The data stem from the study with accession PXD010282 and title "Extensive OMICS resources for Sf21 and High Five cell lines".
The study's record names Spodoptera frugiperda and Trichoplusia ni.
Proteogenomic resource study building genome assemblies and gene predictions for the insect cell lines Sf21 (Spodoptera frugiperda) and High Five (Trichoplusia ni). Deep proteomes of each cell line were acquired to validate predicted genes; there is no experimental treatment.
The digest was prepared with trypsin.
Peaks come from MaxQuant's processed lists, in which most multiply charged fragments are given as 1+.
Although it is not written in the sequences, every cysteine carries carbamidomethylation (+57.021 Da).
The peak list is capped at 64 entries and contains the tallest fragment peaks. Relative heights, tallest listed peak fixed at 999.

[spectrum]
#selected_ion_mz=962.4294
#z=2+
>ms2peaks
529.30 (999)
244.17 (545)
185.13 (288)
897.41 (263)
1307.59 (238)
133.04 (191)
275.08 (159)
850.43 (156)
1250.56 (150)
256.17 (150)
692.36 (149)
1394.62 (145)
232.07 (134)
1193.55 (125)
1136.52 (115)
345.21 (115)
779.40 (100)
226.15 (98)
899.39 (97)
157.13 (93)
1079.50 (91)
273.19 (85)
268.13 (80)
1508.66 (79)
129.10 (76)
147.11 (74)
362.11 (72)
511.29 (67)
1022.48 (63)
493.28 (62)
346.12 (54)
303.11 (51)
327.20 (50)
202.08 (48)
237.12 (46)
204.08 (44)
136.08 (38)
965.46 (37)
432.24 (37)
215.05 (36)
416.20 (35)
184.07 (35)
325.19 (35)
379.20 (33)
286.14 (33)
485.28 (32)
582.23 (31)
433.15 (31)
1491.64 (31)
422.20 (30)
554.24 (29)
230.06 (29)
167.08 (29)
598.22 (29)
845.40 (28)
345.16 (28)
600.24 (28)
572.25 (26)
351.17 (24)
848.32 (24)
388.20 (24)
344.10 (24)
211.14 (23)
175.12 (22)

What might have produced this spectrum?
* LAACNSGGGGGGDASYPSTPK [0.99]

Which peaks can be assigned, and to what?
129.10 y1-H2O, 133.04 immonium C(cam), 136.08 immonium Y, 147.11 y1, 157.13 a2, 184.07 int NS-H2O, 185.13 b2, 202.08 int NS, 204.08 int AC-CO, 226.15 y2-H2O, 232.07 int AC, 244.17 y2, 256.17 b3, 268.13 int PST-H2O, 275.08 int CN, 286.14 int PST, 303.11 int AAC, 327.20 y3-H2O, 345.21 y3, 346.12 int ACN, 362.11 int CNS, 388.20 a4, 416.20 b4, 432.24 y4, 433.15 int ACNS, 511.29 y5-H2O, 529.30 y5, 600.24 b6-NH3, 692.36 y6, 779.40 y7, 850.43 y8, 965.46 y9, 1022.48 y10, 1079.50 y11, 1136.52 y12, 1193.55 y13, 1250.56 y14, 1307.59 y15, 1394.62 y16, 1491.64 y17-NH3, 1508.66 y17